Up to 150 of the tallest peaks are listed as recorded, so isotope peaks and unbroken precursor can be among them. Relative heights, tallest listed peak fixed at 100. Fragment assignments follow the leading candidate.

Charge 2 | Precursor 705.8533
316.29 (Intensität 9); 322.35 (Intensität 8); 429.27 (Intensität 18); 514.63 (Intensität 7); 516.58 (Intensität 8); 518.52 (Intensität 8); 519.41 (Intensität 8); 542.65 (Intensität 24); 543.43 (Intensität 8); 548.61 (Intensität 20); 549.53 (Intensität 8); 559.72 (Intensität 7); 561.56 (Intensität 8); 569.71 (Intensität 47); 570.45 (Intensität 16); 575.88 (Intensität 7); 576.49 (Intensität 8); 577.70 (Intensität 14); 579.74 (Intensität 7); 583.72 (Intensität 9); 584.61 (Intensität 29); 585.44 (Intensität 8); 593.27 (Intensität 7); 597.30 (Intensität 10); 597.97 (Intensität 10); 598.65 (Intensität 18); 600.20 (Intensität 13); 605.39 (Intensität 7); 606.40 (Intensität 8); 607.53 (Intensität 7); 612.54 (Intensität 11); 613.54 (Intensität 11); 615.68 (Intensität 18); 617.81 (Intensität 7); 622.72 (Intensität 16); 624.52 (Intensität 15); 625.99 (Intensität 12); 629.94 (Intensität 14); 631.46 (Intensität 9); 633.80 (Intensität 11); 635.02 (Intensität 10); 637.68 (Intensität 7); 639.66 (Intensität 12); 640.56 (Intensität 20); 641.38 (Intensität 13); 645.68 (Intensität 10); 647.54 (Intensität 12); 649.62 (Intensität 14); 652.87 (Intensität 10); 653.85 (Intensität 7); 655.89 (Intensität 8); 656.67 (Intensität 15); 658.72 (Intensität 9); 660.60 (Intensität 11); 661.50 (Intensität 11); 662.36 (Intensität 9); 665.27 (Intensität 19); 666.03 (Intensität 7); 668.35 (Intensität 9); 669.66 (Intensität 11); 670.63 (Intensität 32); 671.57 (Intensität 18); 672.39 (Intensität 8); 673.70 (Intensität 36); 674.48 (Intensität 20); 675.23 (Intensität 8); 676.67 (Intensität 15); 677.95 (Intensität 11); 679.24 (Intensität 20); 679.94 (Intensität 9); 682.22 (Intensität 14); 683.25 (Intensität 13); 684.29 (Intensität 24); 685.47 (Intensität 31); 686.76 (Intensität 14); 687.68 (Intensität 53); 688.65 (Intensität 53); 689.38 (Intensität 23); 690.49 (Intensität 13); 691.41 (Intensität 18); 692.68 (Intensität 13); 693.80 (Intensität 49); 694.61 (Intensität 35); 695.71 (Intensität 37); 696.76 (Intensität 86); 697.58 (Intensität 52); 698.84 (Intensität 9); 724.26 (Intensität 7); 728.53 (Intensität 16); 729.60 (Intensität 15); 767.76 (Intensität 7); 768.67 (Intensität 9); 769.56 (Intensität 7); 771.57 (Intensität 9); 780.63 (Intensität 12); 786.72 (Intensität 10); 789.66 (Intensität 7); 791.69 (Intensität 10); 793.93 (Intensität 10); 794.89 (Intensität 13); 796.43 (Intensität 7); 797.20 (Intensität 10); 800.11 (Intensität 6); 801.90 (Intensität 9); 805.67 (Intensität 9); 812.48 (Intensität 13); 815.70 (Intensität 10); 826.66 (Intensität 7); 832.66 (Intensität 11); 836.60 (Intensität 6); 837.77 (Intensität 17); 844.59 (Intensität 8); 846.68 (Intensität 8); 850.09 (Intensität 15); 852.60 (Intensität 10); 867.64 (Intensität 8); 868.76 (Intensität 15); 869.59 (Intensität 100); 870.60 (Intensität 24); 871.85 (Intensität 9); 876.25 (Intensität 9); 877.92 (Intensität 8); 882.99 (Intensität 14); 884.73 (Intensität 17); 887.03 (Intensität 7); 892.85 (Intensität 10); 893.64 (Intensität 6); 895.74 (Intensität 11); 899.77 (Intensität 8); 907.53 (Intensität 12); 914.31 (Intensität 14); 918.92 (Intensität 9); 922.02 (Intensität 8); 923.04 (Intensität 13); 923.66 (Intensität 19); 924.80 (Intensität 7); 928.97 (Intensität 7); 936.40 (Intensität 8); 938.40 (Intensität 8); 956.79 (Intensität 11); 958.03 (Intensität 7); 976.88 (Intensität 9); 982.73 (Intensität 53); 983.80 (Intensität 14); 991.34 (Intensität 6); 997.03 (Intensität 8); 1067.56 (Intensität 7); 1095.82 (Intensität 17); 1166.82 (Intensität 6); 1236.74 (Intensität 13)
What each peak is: 518.52 -> y4; 812.48 -> y6 +M[Oxidation]M[Oxidation]; 869.59 -> y7 +G; 982.73 -> y8 +L; 1095.82 -> y9 +L; 316.29 -> b3 +SEV; 429.27 -> b4 +L; 542.65 -> b5 +L; 1236.74 -> b11; 728.53 -> b7-H2O; 514.63 -> a5; 696.76 -> prec-H2O++; 870.60 -> y7 iso1; 983.80 -> y8 iso1
Candidates, best first: {"SEVLLGM[Oxidation]M[Oxidation]ETLR": "confident"}
Mods: oxidation on M7 and oxidation on M8
Formula: C58H103N15O21S2
Theoretical neutral mass: 1409.6894 Da
Error: +1.8 ppm
Intensity explained: 18%
Backbone bonds with an ion: 6 of 11
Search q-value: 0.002
From protein: Uncharacterized protein (SELMODRAFT_451256, D8RDY1)
Protein's organism: Selaginella moellendorffii
Order not shown by the fragments: S1-V3, E9-L11

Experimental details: The specimen is from Selaginella moellendorffii. Recorded for this sample: run type: fraction series; material: green tissue; extract: native protein extract, size exclusion chromatography; fraction: SEC fraction 06. Protease: trypsin. The data come from Orbitrap Fusion Lumos. Fragment tolerance: 0.5 m/z.